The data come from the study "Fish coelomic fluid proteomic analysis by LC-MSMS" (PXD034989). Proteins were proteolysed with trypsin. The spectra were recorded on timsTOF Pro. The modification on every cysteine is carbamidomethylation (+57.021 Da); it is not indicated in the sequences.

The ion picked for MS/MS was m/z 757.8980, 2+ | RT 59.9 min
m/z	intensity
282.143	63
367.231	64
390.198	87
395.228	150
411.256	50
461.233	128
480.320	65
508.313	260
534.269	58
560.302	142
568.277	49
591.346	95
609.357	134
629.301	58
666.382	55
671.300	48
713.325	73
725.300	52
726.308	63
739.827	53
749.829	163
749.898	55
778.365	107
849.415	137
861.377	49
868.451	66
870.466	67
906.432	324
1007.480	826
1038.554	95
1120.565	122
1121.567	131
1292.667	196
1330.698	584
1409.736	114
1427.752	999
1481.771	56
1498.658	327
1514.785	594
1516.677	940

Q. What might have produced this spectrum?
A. SPPLLTGAMSVANEK (99%)

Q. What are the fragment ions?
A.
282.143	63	b3
367.231	64	a4
390.198	87	y3
395.228	150	b4
411.256	50	unassigned
461.233	128	y4
480.320	65	a5
508.313	260	b5
534.269	58	unassigned
560.302	142	y5
568.277	49	unassigned
591.346	95	b6-18
609.357	134	b6
629.301	58	unassigned
666.382	55	b7
671.300	48	unassigned
713.325	73	unassigned
725.300	52	unassigned
726.308	63	unassigned
739.827	53	unassigned
749.829	163	unassigned
749.898	55	unassigned
778.365	107	y7
849.415	137	y8
861.377	49	unassigned
868.451	66	b9
870.466	67	unassigned
906.432	324	y9
1007.480	826	y10
1038.554	95	unassigned
1120.565	122	y11
1121.567	131	y11+i
1292.667	196	unassigned
1330.698	584	y13
1409.736	114	y14-18
1427.752	999	y14
1481.771	56	unassigned
1498.658	327	unassigned
1514.785	594	parent
1516.677	940	unassigned